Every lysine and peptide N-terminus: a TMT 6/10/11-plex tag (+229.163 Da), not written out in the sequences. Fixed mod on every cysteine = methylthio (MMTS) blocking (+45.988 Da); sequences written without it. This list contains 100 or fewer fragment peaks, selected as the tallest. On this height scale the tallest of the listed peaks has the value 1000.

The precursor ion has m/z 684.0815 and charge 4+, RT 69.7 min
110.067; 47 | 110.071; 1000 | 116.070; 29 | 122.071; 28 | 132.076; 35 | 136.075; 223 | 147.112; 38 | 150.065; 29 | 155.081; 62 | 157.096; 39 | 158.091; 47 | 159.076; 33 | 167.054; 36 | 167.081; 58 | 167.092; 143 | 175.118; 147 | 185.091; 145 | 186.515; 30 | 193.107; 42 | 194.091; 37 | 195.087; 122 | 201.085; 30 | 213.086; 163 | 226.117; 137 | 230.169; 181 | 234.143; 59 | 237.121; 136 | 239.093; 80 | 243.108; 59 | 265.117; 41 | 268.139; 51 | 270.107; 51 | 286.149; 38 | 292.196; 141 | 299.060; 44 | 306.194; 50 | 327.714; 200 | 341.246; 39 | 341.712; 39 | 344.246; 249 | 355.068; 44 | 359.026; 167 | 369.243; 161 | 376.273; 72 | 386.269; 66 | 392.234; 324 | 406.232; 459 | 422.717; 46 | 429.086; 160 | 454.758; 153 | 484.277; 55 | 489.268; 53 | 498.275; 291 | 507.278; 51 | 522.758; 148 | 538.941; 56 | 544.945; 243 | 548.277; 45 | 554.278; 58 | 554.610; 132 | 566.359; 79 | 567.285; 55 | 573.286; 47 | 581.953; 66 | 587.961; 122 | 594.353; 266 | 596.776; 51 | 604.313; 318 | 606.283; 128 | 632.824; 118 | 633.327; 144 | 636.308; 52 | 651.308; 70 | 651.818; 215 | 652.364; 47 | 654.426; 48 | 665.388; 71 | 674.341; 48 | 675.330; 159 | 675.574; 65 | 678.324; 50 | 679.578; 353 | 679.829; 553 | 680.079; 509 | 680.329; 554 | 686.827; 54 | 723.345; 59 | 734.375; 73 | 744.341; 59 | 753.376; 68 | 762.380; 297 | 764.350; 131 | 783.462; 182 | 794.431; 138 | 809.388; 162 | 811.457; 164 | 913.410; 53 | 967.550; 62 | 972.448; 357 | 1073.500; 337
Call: RPGAAEPSPDGTTGHTYNQYTQR
ID confidence: 0.99
PTMs: only the fixed ones; Molecular formula: C113[13C]4H178N35[15N]O40; Calculated monoisotopic mass: 2732.3106 Da; Matched intensity: 67%; Cleavages seen: 15 of 22; Precursor neutral mass: 2732.297 Da
Fragment annotation: immonium H (110.071), b18+++ (680.329), parent-NH3++++ (679.829), parent-NH3++++ iso1 (680.079), b6++ (406.232), y7 (972.448), parent-H2O++++ (679.578), y8 (1073.500), b10++ (604.313), b14++ (762.380), b8++ (498.275), b4-NH3 (594.353), immonium Y (136.075), a6 (783.462), tag ion (230.169), b6 (811.457), internal-PD (213.086), y6 (809.388), b7++ (454.758), y1 (175.118), internal-PS (185.091), b11++ iso1 (633.327), internal-GH-CO (167.092), b6-NH3 (794.431), internal-PGA (226.117), internal-TY-CO (237.121), b16+++ (587.961), internal-GH (195.087), b11++ (632.824), b5-NH3 (665.388), b14-H2O++ (753.376), b1 (386.269), internal-PG (155.081), internal-NQ (243.108), internal-PS-H2O (167.081), b15+++ (554.278), y4 (567.285), b8-H2O++ (489.268), y16++ (913.410), y9-H2O++ (596.776), internal-PDG (270.107), b4++ (306.194), y5-NH3 (678.324), b12-H2O++ (674.341), y1-NH3 (158.091), internal-TY (265.117), b5++ (341.712), internal-PS-CO (157.096), y2-NH3 (286.149), internal-GT (159.076), internal-AE (201.085)

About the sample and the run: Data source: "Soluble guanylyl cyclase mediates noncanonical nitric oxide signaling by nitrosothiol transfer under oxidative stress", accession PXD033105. Species in the dataset: Mus musculus and Rattus norvegicus. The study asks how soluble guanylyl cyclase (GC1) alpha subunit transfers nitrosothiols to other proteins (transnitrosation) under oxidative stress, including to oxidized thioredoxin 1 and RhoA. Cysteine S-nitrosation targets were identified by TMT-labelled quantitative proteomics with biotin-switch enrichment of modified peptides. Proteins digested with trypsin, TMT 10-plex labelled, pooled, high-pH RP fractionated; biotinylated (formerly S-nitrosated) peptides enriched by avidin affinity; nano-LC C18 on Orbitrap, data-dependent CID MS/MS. Protein cleavage by trypsin. The mass spectrometer was Q Exactive HF.